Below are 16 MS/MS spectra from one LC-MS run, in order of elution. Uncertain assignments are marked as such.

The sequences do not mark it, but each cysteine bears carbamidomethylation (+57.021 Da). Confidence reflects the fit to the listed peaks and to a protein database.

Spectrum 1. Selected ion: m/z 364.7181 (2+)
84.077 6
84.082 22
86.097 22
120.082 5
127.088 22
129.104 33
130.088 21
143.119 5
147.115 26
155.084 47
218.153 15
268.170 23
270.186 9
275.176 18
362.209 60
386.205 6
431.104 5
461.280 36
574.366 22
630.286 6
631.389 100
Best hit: PGLVSGAK
Est. probability: 99%
Ions assigned:
84.077 6 none
84.082 22 immonium K-NH3
86.097 22 immonium L/I
120.082 5 none
127.088 22 a2+
129.104 33 y1-H2O+
130.088 21 y1-NH3+
143.119 5 none
147.115 26 y1+
155.084 47 b2+
218.153 15 y2+
268.170 23 b3+
270.186 9 GLV internal
275.176 18 y3+
362.209 60 y4+
386.205 6 none
431.104 5 none
461.280 36 y5+
574.366 22 y6+
630.286 6 none
631.389 100 y7+

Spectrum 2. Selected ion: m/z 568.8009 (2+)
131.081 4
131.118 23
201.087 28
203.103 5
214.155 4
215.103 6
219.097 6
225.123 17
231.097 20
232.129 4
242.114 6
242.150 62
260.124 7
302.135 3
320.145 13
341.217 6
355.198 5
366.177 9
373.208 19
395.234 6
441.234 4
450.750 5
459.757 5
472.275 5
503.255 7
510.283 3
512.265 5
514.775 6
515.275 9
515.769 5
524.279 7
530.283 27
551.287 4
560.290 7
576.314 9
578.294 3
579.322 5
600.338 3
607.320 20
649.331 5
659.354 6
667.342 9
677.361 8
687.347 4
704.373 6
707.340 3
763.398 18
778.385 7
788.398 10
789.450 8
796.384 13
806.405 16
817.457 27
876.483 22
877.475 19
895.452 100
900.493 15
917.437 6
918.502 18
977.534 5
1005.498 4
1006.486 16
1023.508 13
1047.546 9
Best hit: LQVEHPITEA
Est. probability: 99%
Ions assigned:
131.081 4 none
131.118 23 none
201.087 28 y2-H2O+
203.103 5 TE-CO internal
214.155 4 a2+
215.103 6 none
219.097 6 y2+
225.123 17 b2-NH3+
231.097 20 TE internal
232.129 4 none
242.114 6 none
242.150 62 b2+
260.124 7 none
302.135 3 y3-H2O+
320.145 13 y3+
341.217 6 b3+
355.198 5 none
366.177 9 VEH internal
373.208 19 none
395.234 6 none
441.234 4 PITE internal
450.750 5 b8-H2O++
459.757 5 b8++
472.275 5 none
503.255 7 y9-H2O++
510.283 3 none
512.265 5 none
514.775 6 none
515.275 9 b9-H2O++
515.769 5 b9-NH3++
524.279 7 b9++
530.283 27 y5+
551.287 4 none
560.290 7 parent-NH3++
576.314 9 none
578.294 3 none
579.322 5 a5+
600.338 3 none
607.320 20 b5+
649.331 5 y6-H2O+
659.354 6 none
667.342 9 y6+
677.361 8 none
687.347 4 b6-NH3+
704.373 6 b6+
707.340 3 none
763.398 18 none
778.385 7 none
788.398 10 none
789.450 8 none
796.384 13 y7+
806.405 16 none
817.457 27 b7+
876.483 22 none
877.475 19 none
895.452 100 y8+
900.493 15 b8-H2O+
917.437 6 none
918.502 18 b8+
977.534 5 none
1005.498 4 y9-H2O+
1006.486 16 y9-NH3+
1023.508 13 y9+
1047.546 9 b9+

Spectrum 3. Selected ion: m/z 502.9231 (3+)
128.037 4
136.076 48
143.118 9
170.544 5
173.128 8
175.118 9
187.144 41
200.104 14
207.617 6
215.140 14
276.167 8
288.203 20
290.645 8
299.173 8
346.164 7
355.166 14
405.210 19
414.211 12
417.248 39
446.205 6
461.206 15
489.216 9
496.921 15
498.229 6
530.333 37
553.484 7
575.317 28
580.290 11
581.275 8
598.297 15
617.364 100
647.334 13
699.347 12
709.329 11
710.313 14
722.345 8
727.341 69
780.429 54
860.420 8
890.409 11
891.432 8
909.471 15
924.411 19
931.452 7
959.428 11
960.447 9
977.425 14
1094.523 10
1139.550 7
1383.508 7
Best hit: QRQ[Deamidated]PSEYSIQ[Deamidated]LR
Est. probability: 70%
Other contenders: Q[Deamidated]RQPSEYSIQ[Deamidated]LR (30%)
Ions assigned under the best match:
128.037 4 none
136.076 48 immonium Y
143.118 9 none
170.544 5 none
173.128 8 none
175.118 9 y1+
187.144 41 none
200.104 14 none
207.617 6 none
215.140 14 none
276.167 8 none
288.203 20 y2+
290.645 8 b5-H2O++
299.173 8 none
346.164 7 none
355.166 14 b6-H2O++
405.210 19 none
414.211 12 b3+
417.248 39 y3+
446.205 6 none
461.206 15 none
489.216 9 b8++
496.921 15 parent-H2O+++
498.229 6 none
530.333 37 y4+
553.484 7 none
575.317 28 none
580.290 11 b5-H2O+
581.275 8 b5-NH3+
598.297 15 b5+
617.364 100 y5+
647.334 13 none
699.347 12 a6+
709.329 11 b6-H2O+
710.313 14 b6-NH3+
722.345 8 none
727.341 69 b6+
780.429 54 y6+
860.420 8 none
890.409 11 b7+
891.432 8 none
909.471 15 y7+
924.411 19 none
931.452 7 none
959.428 11 b8-H2O+
960.447 9 none
977.425 14 b8+
1094.523 10 none
1139.550 7 none
1383.508 7 none

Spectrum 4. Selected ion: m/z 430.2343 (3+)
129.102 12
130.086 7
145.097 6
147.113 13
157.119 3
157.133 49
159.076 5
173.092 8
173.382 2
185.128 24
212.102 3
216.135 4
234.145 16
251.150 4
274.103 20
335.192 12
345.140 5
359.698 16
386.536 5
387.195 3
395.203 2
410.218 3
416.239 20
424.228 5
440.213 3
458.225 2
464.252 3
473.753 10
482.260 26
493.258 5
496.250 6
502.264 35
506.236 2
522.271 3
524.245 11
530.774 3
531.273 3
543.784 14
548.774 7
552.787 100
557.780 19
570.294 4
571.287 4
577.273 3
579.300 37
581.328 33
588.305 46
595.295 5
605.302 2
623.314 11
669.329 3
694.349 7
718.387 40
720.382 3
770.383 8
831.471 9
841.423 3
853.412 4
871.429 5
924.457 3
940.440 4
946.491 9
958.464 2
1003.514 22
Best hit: LATGDLHVFTSK
Est. probability: 99%
Ions assigned:
129.102 12 y1-H2O+
130.086 7 y1-NH3+
145.097 6 AT-CO internal
147.113 13 y1+
157.119 3 none
157.133 49 a2+
159.076 5 TG internal
173.092 8 AT internal
173.382 2 none
185.128 24 b2+
212.102 3 none
216.135 4 y2-H2O+
234.145 16 y2+
251.150 4 LH internal
274.103 20 TGD internal
335.192 12 y3+
345.140 5 ATGD internal
359.698 16 y6++
386.536 5 none
387.195 3 none
395.203 2 none
410.218 3 none
416.239 20 y7++
424.228 5 parent-H2O+++
440.213 3 b5-H2O+
458.225 2 b5+
464.252 3 y4-H2O+
473.753 10 y8++
482.260 26 y4+
493.258 5 y9-H2O++
496.250 6 none
502.264 35 y9++
506.236 2 none
522.271 3 none
524.245 11 none
530.774 3 none
531.273 3 none
543.784 14 y10-H2O++
548.774 7 none
552.787 100 y10++
557.780 19 none
570.294 4 none
571.287 4 none
577.273 3 none
579.300 37 y11-H2O++
581.328 33 y5+
588.305 46 y11++
595.295 5 none
605.302 2 none
623.314 11 none
669.329 3 none
694.349 7 none
718.387 40 y6+
720.382 3 none
770.383 8 none
831.471 9 y7+
841.423 3 none
853.412 4 none
871.429 5 none
924.457 3 none
940.440 4 none
946.491 9 y8+
958.464 2 none
1003.514 22 y9+

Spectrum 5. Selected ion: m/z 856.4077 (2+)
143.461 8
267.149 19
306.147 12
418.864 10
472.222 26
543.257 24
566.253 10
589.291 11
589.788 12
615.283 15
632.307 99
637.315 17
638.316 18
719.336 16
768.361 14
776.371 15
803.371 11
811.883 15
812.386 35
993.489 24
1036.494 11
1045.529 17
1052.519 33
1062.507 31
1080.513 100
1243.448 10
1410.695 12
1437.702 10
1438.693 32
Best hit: FFEGRPSATSPPYNAA
Est. probability: 90%
Ions assigned:
143.461 8 none
267.149 19 a2+
306.147 12 none
418.864 10 none
472.222 26 PPYN internal
543.257 24 PPYNA internal
566.253 10 none
589.291 11 b11++
589.788 12 b11++ isotope
615.283 15 y6-NH3+
632.307 99 y6+
637.315 17 b5+
638.316 18 none
719.336 16 y7+
768.361 14 none
776.371 15 b14++
803.371 11 b7-H2O+
811.883 15 b15++
812.386 35 none
993.489 24 b9+
1036.494 11 none
1045.529 17 none
1052.519 33 a10+
1062.507 31 b10-H2O+
1080.513 100 b10+
1243.448 10 none
1410.695 12 none
1437.702 10 b13+
1438.693 32 none

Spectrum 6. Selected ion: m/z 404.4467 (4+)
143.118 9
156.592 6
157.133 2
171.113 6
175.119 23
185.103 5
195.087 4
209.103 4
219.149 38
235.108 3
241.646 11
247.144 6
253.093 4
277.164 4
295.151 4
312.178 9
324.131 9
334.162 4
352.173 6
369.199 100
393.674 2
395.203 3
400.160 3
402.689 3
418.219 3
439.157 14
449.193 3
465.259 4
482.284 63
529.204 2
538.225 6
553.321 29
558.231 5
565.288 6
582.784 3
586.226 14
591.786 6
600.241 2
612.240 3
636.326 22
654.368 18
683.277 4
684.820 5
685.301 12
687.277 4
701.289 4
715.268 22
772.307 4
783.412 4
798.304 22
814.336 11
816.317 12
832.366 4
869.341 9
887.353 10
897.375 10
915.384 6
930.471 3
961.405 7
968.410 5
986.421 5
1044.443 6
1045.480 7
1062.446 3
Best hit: FVDAHDFETALGHR
Est. probability: 99%
Ions assigned:
143.118 9 LG-CO internal
156.592 6 y2++
157.133 2 none
171.113 6 LG internal
175.119 23 y1+
185.103 5 y3++
195.087 4 GH internal
209.103 4 AH internal
219.149 38 a2+
235.108 3 none
241.646 11 y4++
247.144 6 b2+
253.093 4 HD internal
277.164 4 y5++
295.151 4 y2-NH3+
312.178 9 y2+
324.131 9 DAH internal
334.162 4 none
352.173 6 y3-NH3+
369.199 100 y3+
393.674 2 none
395.203 3 none
400.160 3 HDF internal
402.689 3 none
418.219 3 none
439.157 14 DAHD internal
449.193 3 none
465.259 4 y4-NH3+
482.284 63 y4+
529.204 2 HDFE internal
538.225 6 none
553.321 29 y5+
558.231 5 none
565.288 6 none
582.784 3 y10-H2O++
586.226 14 none
591.786 6 y10++
600.241 2 none
612.240 3 none
636.326 22 none
654.368 18 y6+
683.277 4 none
684.820 5 y12++
685.301 12 b6+
687.277 4 none
701.289 4 none
715.268 22 none
772.307 4 none
783.412 4 y7+
798.304 22 none
814.336 11 none
816.317 12 none
832.366 4 b7+
869.341 9 none
887.353 10 none
897.375 10 none
915.384 6 none
930.471 3 y8+
961.405 7 b8+
968.410 5 none
986.421 5 none
1044.443 6 b9-H2O+
1045.480 7 none
1062.446 3 b9+

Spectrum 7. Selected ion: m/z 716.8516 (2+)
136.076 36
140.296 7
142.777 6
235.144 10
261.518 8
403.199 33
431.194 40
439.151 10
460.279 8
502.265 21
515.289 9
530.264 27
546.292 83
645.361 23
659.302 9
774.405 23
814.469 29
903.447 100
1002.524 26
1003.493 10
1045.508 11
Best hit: EPFGVESGRW[Oxidation]PR
Est. probability: 30%
Other contenders: EPFGVESGRWP[Oxidation]R (5%); another sequence or form (65%)
Ions assigned under the best match:
136.076 36 none
140.296 7 none
142.777 6 none
235.144 10 none
261.518 8 none
403.199 33 a4+
431.194 40 b4+
439.151 10 none
460.279 8 none
502.265 21 a5+
515.289 9 none
530.264 27 b5+
546.292 83 none
645.361 23 none
659.302 9 b6+
774.405 23 y6+
814.469 29 none
903.447 100 y7+
1002.524 26 y8+
1003.493 10 none
1045.508 11 none

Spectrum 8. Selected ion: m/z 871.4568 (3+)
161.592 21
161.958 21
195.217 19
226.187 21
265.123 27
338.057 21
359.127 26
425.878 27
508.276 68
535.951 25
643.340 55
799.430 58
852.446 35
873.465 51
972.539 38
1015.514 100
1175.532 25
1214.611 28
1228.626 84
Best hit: KITADGSSIVGGQAVNVYTATAPYTK
Est. probability: 90%
Ions assigned:
161.592 21 none
161.958 21 none
195.217 19 none
226.187 21 none
265.123 27 none
338.057 21 none
359.127 26 none
425.878 27 none
508.276 68 y4+
535.951 25 none
643.340 55 b14++
799.430 58 b17++
852.446 35 y8+
873.465 51 b9+
972.539 38 b10+
1015.514 100 y9+
1175.532 25 none
1214.611 28 none
1228.626 84 y11+

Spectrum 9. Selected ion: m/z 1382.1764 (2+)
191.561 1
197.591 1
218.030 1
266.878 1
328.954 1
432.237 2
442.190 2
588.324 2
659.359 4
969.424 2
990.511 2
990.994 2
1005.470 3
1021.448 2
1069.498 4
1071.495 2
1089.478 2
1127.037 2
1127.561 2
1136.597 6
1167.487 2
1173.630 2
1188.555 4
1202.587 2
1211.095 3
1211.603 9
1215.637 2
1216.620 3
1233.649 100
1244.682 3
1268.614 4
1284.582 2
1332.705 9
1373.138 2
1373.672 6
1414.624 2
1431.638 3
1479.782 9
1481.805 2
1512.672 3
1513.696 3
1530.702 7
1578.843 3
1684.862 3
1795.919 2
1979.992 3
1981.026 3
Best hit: VENPAGTN[Deamidated]GQSEVFVPPSGHVAGVWAR
Est. probability: 85%
Other contenders: another sequence or form (15%)
Ions assigned:
191.561 1 none
197.591 1 none
218.030 1 none
266.878 1 none
328.954 1 none
432.237 2 y3+
442.190 2 PAGTN[Deamidated] internal
588.324 2 y5+
659.359 4 y6+
969.424 2 b10+
990.511 2 y19++
990.994 2 none
1005.470 3 none
1021.448 2 none
1069.498 4 none
1071.495 2 none
1089.478 2 none
1127.037 2 y22++
1127.561 2 none
1136.597 6 y11+
1167.487 2 b12-H2O+
1173.630 2 none
1188.555 4 none
1202.587 2 y24-NH3++
1211.095 3 y24++
1211.603 9 y24++ isotope
1215.637 2 y12-H2O+
1216.620 3 y12-NH3+
1233.649 100 y12+
1244.682 3 none
1268.614 4 none
1284.582 2 b13+
1332.705 9 y13+
1373.138 2 none
1373.672 6 parent-NH3++
1414.624 2 b14-NH3+
1431.638 3 b14+
1479.782 9 y14+
1481.805 2 none
1512.672 3 b15-H2O+
1513.696 3 b15-NH3+
1530.702 7 b15+
1578.843 3 y15+
1684.862 3 none
1795.919 2 none
1979.992 3 y19+
1981.026 3 none

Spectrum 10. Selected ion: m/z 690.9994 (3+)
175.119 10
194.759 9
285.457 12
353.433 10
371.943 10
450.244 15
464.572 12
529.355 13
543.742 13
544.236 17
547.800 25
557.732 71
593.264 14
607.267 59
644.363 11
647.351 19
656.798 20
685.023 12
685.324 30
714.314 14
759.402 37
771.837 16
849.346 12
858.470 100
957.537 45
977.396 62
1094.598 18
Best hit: GQ[Deamidated]RDDEFQHVVDDIQLR
Est. probability: 75%
Other contenders: GQRDDEFQ[Deamidated]HVVDDIQLR (15%)
Ions assigned under the best match:
175.119 10 y1+
194.759 9 none
285.457 12 none
353.433 10 none
371.943 10 none
450.244 15 none
464.572 12 none
529.355 13 none
543.742 13 none
544.236 17 none
547.800 25 y9++
557.732 71 b9++
593.264 14 none
607.267 59 b10++
644.363 11 none
647.351 19 none
656.798 20 b11++
685.023 12 none
685.324 30 parent-NH3+++
714.314 14 b12++
759.402 37 y6+
771.837 16 b13++
849.346 12 b7+
858.470 100 y7+
957.537 45 y8+
977.396 62 b8+
1094.598 18 y9+

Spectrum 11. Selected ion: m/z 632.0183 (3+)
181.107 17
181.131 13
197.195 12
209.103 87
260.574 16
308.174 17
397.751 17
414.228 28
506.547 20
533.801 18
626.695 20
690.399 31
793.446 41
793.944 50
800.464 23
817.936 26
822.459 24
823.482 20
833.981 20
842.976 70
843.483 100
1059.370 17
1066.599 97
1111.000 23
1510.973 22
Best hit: AHVTAPLHPFTFASVGIK as its M+1 isotope
Est. probability: 90%
Ions assigned:
181.107 17 a2+
181.131 13 none
197.195 12 none
209.103 87 b2+
260.574 16 none
308.174 17 b3+
397.751 17 none
414.228 28 b8++
506.547 20 none
533.801 18 y10++
626.695 20 none
690.399 31 b7+
793.446 41 y15++
793.944 50 y15++ isotope
800.464 23 none
817.936 26 none
822.459 24 y8+
823.482 20 none
833.981 20 y16-H2O++
842.976 70 y16++
843.483 100 y16++ isotope
1059.370 17 none
1066.599 97 y10+
1111.000 23 none
1510.973 22 none

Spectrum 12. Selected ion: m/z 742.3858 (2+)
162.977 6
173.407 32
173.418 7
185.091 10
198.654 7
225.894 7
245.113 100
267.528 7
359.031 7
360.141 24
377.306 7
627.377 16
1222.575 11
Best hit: LALSELINNGVDPE
Est. probability: 60%
Other contenders: another sequence or form (40%)
Ions assigned:
162.977 6 none
173.407 32 none
173.418 7 none
185.091 10 none
198.654 7 none
225.894 7 none
245.113 100 y2+
267.528 7 none
359.031 7 none
360.141 24 y3+
377.306 7 none
627.377 16 b6+
1222.575 11 none

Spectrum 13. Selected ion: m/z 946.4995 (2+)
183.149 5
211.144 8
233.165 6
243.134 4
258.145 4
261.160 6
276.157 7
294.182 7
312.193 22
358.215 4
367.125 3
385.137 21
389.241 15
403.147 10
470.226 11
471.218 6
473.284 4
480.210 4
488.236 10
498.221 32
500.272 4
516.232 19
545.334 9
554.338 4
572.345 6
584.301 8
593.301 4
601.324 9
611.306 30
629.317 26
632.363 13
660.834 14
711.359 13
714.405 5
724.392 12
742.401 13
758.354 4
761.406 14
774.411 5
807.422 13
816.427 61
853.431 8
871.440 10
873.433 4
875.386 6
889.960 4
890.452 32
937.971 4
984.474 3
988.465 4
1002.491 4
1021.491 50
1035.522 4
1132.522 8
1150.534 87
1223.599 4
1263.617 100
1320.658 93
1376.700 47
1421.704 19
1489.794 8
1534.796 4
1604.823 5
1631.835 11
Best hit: IFPLTPSTNFSVDNLAR
Est. probability: 99%
Ions assigned:
183.149 5 none
211.144 8 none
233.165 6 a2+
243.134 4 none
258.145 4 none
261.160 6 b2+
276.157 7 none
294.182 7 PLT-H2O internal
312.193 22 PLT internal
358.215 4 b3+
367.125 3 none
385.137 21 none
389.241 15 none
403.147 10 none
470.226 11 none
471.218 6 none
473.284 4 y4+
480.210 4 none
488.236 10 none
498.221 32 none
500.272 4 none
516.232 19 none
545.334 9 none
554.338 4 b5-H2O+
572.345 6 b5+
584.301 8 none
593.301 4 none
601.324 9 none
611.306 30 none
629.317 26 none
632.363 13 none
660.834 14 y12++
711.359 13 y13++
714.405 5 none
724.392 12 none
742.401 13 none
758.354 4 none
761.406 14 none
774.411 5 y7+
807.422 13 y15-H2O++
816.427 61 y15++
853.431 8 none
871.440 10 none
873.433 4 none
875.386 6 none
889.960 4 y16++
890.452 32 none
937.971 4 none
984.474 3 none
988.465 4 none
1002.491 4 none
1021.491 50 none
1035.522 4 y9+
1132.522 8 none
1150.534 87 none
1223.599 4 y11+
1263.617 100 none
1320.658 93 y12+
1376.700 47 none
1421.704 19 y13+
1489.794 8 none
1534.796 4 y14+
1604.823 5 none
1631.835 11 y15+

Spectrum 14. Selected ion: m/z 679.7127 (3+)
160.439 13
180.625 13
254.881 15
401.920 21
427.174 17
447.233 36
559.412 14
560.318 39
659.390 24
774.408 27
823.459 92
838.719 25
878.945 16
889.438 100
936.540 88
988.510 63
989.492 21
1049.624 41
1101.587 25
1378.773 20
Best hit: LPVEQ[Deamidated]GVVILVDDVIQSGR
Est. probability: 80%
Other contenders: another sequence or form (20%)
Ions assigned:
160.439 13 none
180.625 13 none
254.881 15 none
401.920 21 none
427.174 17 none
447.233 36 y4+
559.412 14 none
560.318 39 y5+
659.390 24 y6+
774.408 27 y7+
823.459 92 b8+
838.719 25 none
878.945 16 none
889.438 100 y8+
936.540 88 b9+
988.510 63 y9+
989.492 21 none
1049.624 41 b10+
1101.587 25 y10+
1378.773 20 b13+

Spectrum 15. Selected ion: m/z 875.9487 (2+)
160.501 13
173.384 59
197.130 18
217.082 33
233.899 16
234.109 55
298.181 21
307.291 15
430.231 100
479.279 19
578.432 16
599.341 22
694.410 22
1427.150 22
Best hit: VESLLGIFFADEPVTN
Est. probability: 60%
Other contenders: another sequence or form (40%)
Ions assigned:
160.501 13 none
173.384 59 none
197.130 18 PV internal
217.082 33 y2-NH3+
233.899 16 none
234.109 55 y2+
298.181 21 none
307.291 15 none
430.231 100 y4+
479.279 19 none
578.432 16 none
599.341 22 b6+
694.410 22 b7-H2O+
1427.150 22 none

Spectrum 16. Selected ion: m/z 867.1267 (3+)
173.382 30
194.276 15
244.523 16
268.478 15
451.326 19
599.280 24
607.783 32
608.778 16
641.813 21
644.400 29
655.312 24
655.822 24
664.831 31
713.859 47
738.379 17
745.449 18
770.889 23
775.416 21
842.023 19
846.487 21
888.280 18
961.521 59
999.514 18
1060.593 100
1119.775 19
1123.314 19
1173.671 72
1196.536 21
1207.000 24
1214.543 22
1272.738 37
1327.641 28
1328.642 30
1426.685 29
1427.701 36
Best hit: YHAEPFGPVDTLVIVDTTAELLAK
Est. probability: 90%
Ions assigned:
173.382 30 none
194.276 15 none
244.523 16 none
268.478 15 none
451.326 19 none
599.280 24 none
607.783 32 b11++
608.778 16 none
641.813 21 none
644.400 29 y6+
655.312 24 b12-H2O++
655.822 24 none
664.831 31 none
713.859 47 b13++
738.379 17 none
745.449 18 y7+
770.889 23 none
775.416 21 none
842.023 19 none
846.487 21 y8+
888.280 18 none
961.521 59 y9+
999.514 18 none
1060.593 100 y10+
1119.775 19 none
1123.314 19 none
1173.671 72 y11+
1196.536 21 b11-H2O+
1207.000 24 none
1214.543 22 b11+
1272.738 37 y12+
1327.641 28 b12+
1328.642 30 b12+ isotope
1426.685 29 b13+
1427.701 36 none

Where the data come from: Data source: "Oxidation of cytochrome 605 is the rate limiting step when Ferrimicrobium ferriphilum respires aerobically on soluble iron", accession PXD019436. Species of origin: Ferrimicrobium acidiphilum DSM 19497. The proteins had been digested by trypsin. These are HCD spectra acquired on Orbitrap Fusion.